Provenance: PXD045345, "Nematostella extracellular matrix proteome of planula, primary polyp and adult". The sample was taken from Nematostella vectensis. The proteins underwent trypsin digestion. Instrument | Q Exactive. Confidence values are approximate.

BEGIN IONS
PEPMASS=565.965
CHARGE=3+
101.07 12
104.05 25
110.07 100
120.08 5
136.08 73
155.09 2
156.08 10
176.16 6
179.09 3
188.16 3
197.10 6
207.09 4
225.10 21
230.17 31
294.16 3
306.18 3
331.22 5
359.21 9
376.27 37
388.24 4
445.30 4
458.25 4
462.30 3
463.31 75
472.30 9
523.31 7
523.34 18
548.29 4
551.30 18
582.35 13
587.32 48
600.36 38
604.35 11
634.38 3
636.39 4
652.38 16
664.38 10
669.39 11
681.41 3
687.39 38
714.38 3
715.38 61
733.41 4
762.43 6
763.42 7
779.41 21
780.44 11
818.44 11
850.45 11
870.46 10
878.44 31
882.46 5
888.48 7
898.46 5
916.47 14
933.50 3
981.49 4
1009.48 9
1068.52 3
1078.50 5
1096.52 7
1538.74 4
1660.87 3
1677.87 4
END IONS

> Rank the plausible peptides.
(+229.16)-ELDQYMSHSK(+229.16) (0.99)

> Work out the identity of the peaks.
110.07 [imm. H] | 463.31 [y2+] | 136.08 [imm. Y] | 715.38 [b4+] | 587.32 [b3+] | 687.39 [y4+] | 600.36 [y3+] | 376.27 [y1+] | 878.44 [b5+] | 230.17 [cleaved tag] | 104.05 [imm. M] | 225.10 [internal-SH] | 582.35 [y3-H2O+] | 101.07 [imm. Q] | 818.44 [y5+] | 669.39 [y4-H2O+] | 850.45 [a5+] | 1009.48 [b6+] | 359.21 [b1+] | 472.30 [b2+] | 1096.52 [b7+] | 197.10 [internal-SH-CO] | 1078.50 [b7-H2O+] | 331.22 [a1+] | 207.09 [internal-SH-H2O] | 981.49 [y6+] | 445.30 [y2-H2O+] | 1068.52 [a7+]

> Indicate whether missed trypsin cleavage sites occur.
None were missed.

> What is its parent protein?
Chromatin target of PRMT1 protein C-terminal domain-containing protein (NEMVEDRAFT_v1g129706, A7SS97), residues 26 to 35.

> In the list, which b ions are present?
b1, b2, b3, b4, b5, b6 and b7.